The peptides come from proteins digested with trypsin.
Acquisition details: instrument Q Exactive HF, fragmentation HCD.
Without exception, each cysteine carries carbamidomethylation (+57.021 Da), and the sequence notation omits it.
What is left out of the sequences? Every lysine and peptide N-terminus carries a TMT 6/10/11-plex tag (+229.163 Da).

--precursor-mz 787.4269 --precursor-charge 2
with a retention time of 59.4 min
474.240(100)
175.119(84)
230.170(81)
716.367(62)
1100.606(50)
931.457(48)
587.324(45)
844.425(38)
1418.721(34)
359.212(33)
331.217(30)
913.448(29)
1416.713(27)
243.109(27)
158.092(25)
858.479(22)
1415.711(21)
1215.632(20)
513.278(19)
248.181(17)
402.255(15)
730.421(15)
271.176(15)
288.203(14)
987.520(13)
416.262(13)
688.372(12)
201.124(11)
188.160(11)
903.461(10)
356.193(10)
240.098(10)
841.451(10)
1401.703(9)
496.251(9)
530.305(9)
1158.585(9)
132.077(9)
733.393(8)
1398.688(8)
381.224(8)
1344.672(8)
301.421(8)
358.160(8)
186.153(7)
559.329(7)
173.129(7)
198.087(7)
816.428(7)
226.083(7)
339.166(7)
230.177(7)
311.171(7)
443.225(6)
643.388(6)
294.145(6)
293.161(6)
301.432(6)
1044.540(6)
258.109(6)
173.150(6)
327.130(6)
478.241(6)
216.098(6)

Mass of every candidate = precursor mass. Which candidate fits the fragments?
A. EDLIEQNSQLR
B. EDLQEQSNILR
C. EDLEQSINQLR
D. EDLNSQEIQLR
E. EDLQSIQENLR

Answer: C, EDLEQSINQLR. The b and y ions that match come to 10 for A, 10 for B, 18 for C, 10 for D and 8 for E.

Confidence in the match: almost certain, 99%
Assigned peaks:
- y1, 175.12
- y2, 288.20
- y3, 416.26
- y4, 530.31
- y5, 643.39
- y6, 730.42
- y7, 858.48
- y8, 987.52
- y9, 1100.61
- y10, 1215.63
- b1, 359.21
- b2, 474.24
- b3, 587.32
- b4, 716.37
- b5, 844.43
- b6, 931.46
- b7, 1044.54
- b8, 1158.59
- y1-NH3, 158.09
- y2-NH3, 271.18
- y4-NH3, 513.28
- y7-NH3, 841.45
- b6-H2O, 913.45
- a1, 331.22
- a3, 559.33
- a4, 688.37
- a5, 816.43
- a6, 903.46
- internal SI-CO, 173.13
- internal QS-H2O, 198.09
- internal SI, 201.12
- internal QS, 216.10
- internal EQ-H2O, 240.10
- internal NQ, 243.11
- internal EQ, 258.11
- internal INQ, 356.19
- internal DLE, 358.16
- internal QSIN, 443.23
- tag ion, 230.17